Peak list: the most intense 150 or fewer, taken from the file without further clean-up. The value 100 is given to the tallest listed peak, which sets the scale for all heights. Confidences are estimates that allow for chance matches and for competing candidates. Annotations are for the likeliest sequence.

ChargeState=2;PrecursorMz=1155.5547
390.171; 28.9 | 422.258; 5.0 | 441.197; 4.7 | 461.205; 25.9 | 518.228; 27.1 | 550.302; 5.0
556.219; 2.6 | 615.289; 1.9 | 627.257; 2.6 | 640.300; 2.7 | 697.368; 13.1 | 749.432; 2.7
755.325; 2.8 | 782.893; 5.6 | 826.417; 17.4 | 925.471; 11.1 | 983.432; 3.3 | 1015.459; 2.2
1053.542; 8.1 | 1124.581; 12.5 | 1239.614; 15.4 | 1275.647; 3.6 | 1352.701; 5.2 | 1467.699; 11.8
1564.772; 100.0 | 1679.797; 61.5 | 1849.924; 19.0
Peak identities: 550.302 -> y_5, 697.368 -> y_6, 826.417 -> y_7, 925.471 -> y_8, 1053.542 -> y_9, 1124.581 -> y_10, 1239.614 -> y_11, 1352.701 -> y_12, 1467.699 -> y_13, 1564.772 -> y_14, 782.893 -> y_14^2, 1679.797 -> y_15, 1849.924 -> y_17, 390.171 -> b_3, 461.205 -> b_4, 518.228 -> b_5, 640.300 -> internal-PDLDAQ
Likeliest peptide: [+27.9949]-DVFAGIDPDLDAQVEFGAFQK
Certainty: high
PTMs: formylation on the N-terminus; Bonds covered: 14 of 20; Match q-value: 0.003; Source protein: Photosystem II CP47 reaction center protein (psbB, P56777); Protein's organism: Arabidopsis thaliana; Neutral mass: 2309.095 Da

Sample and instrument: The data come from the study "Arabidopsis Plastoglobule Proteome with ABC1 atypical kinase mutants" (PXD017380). Taxon: Arabidopsis thaliana. Thylakoids pelleted from leaf homogenate; plastoglobules released by sonication and floated on sucrose, lyophilized; SDS-PAGE, lanes cut into 7 or 9 slices, in-gel trypsin digestion; label-free nano-LC-MS/MS on Q Exactive. Experimental condition: strain: Col-0; time: 2.5 weeks growth; medium: soil, 16 hour photoperiod. Peptides were generated by digestion with trypsin. The spectra were recorded on Q Exactive.